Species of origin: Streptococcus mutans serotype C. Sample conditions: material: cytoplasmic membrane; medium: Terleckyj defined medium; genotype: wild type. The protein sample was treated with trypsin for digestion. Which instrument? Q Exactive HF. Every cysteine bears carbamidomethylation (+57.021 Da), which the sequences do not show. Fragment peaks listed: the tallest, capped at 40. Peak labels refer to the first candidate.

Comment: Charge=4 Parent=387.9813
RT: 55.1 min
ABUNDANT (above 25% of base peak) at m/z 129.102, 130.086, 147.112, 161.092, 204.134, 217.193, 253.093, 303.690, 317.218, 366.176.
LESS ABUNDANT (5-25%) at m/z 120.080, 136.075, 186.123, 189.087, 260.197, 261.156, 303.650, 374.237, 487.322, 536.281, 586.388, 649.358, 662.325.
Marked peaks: 147.11 y1, 204.13 y2, 317.22 y3, 253.09 b2, 366.18 b3, 536.28 b5, 649.36 b6, 129.10 y1-H2O, 130.09 y1-NH3, 186.12 y2-H2O
ID: DHLLGLKENVIIGK - secure, 99%
Modifications: none
Theoretical neutral mass: 1547.9035 Da
Precursor error: -4.8 ppm
Bonds covered: 7 of 13
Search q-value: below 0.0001
Source protein: DNA-directed RNA polymerase subunit beta' (rpoC, Q8DS47)
Position in protein: 1159-1172
Order taken from the database: D1-H2, L4-G5, K7-I11